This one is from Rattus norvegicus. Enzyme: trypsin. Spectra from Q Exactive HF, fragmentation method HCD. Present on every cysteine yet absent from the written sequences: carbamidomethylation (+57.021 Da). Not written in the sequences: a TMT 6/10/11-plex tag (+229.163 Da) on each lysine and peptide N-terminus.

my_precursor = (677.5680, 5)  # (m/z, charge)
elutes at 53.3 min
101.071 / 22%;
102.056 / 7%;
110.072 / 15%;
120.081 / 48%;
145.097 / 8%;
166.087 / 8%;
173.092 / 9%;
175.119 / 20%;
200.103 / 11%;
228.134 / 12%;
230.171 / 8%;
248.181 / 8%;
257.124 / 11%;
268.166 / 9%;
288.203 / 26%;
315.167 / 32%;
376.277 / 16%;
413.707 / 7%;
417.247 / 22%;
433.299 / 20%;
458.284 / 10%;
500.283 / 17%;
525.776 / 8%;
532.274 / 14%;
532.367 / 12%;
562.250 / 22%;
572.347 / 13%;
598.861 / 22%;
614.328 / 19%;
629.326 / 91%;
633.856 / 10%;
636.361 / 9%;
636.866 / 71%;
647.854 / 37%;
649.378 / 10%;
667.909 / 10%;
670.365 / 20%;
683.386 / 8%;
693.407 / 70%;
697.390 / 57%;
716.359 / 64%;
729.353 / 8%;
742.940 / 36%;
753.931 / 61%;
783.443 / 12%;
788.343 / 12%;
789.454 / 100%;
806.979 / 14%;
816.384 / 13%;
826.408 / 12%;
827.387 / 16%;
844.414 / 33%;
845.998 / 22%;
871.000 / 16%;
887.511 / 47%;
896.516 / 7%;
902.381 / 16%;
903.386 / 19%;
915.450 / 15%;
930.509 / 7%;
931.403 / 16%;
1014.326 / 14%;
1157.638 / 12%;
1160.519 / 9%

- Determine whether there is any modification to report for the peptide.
  Negative.

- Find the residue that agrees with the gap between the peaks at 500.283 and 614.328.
  Taking the difference yields 114.045, in agreement with asparagine (N), residue mass 114.043.

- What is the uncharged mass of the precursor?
  3382.804 Da, from (m/z − 1.00728) × 5.

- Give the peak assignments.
  101.071 (immonium Q) | 102.056 (immonium E) | 175.119 (y1) | 230.171 (whole tag) | 288.203 (y2) | 500.283 (y4) | 572.347 (b6^2) | 614.328 (y5) | 636.866 (b7^2) | 693.407 (b8^2) | 729.353 (y6) | 742.940 (b9^2) | 816.384 (y7) | 871.000 (b11^2) | 1160.519 (y10)

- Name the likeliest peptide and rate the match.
  * KPTETQELVQQVLSLATQDSDNPDLR (prob. 0.98)
Probably mixed in: EVPDLFLNHVLALTAQSPDIER (4+, m/z 677.37): 417.247 (y3) | 458.284 (b2) | 532.274 (y4) | 629.326 (y5) | 670.365 (b4) | 716.359 (y6) | 783.443 (b5) | 844.414 (y7) | 915.450 (y8) | 930.509 (b6) | 1157.638 (b8)